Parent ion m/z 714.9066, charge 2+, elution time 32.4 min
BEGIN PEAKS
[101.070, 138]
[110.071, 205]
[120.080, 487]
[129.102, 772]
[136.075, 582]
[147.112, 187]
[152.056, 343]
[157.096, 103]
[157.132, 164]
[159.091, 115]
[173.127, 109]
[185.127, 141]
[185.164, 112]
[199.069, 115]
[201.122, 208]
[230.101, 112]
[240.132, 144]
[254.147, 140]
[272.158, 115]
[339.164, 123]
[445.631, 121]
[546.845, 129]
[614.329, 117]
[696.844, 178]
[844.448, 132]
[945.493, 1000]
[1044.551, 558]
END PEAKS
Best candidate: ALSIVTQEEIVAR
How sure: 90%
Lower-ranked matches: none found
PTMs: none
Formula: C62H109N17O21
Intensity explained: 38%
Cleavages seen: 5 of 12
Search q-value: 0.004
Source protein: Iron(III) compound receptor (VC_0200, Q9KVE6)
Taxon: Vibrio cholerae
Observed mass: 1427.799 Da
Ion assignments: 101.070 -> imm Q, 157.132 -> a2, 185.127 -> b2, 254.147 -> b3-H2O, 272.158 -> b3, 614.329 -> y11-NH3(2+), 844.448 -> y7, 945.493 -> y8, 1044.551 -> y9

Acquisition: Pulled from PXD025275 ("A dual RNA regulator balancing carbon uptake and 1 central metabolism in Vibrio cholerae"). The origin of the sample is Vibrio cholerae O1 biovar El Tor str. N16961. Conditions of this sample: material: cell lysate immunoprecipitate; genotype: wild type with SPA-tagged vcdP over-expression plasmid; treatment: anti-FLAG pull-down; medium: LB; time: mid-log phase. Enzymatic digestion was performed using trypsin. Precursors were fragmented using HCD; instrument: Q Exactive Plus.